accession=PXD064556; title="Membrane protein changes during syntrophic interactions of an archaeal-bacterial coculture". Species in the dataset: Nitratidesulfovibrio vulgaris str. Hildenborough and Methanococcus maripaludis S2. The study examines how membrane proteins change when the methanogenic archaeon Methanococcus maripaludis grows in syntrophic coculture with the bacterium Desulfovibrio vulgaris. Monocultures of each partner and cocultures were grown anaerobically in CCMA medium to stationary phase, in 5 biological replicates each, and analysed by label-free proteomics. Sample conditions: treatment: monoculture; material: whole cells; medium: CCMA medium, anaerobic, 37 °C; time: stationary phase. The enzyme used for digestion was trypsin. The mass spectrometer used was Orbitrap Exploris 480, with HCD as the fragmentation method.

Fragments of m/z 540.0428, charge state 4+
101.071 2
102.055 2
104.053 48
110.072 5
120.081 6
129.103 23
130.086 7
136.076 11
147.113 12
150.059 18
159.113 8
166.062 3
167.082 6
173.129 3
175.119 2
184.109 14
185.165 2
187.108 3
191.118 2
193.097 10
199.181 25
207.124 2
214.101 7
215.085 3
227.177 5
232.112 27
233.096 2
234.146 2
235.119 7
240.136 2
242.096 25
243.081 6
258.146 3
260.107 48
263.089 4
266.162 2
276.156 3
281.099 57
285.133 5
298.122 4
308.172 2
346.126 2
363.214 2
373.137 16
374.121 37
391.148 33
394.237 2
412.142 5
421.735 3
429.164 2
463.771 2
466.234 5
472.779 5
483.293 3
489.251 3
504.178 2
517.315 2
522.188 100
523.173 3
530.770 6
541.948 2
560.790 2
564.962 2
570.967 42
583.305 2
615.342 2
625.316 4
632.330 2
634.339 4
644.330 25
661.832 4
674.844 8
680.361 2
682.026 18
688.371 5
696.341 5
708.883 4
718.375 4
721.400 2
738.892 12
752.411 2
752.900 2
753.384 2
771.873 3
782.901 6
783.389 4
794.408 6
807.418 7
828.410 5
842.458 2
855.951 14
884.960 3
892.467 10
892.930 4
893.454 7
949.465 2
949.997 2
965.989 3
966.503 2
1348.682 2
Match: IIGYPHKVESMDRELIEK (0.99)
Bonds covered: 13 of 17 | Protein match: Uncharacterized protein (MMP0158, Q6M0W0) | Position in protein: 53-70 | Species: Methanococcus maripaludis | Neutral mass: 2156.142 Da
Peak assignments:
| m/z | ion |
|---|---|
| 102.055 | immonium E |
| 104.053 | immonium M |
| 110.072 | immonium H |
| 129.103 | y1-H2O |
| 130.086 | y1-NH3 |
| 136.076 | immonium Y |
| 147.113 | y1 |
| 199.181 | a2 |
| 227.177 | b2 |
| 258.146 | y2-H2O |
| 276.156 | y2 |
| 363.214 | internal PHK |
| 394.237 | y6++ |
| 560.790 | y9++ |
| 570.967 | y14+++ |
| 625.316 | y10++ |
| 644.330 | y16+++ |
| 674.844 | y11++ |
| 682.026 | y17+++ |
| 738.892 | y12++ |
| 807.418 | y13++ |
| 828.410 | b14++ |
| 855.951 | y14++ |
| 884.960 | b15++ |
| 965.989 | y16++ |
| 1348.682 | y11 |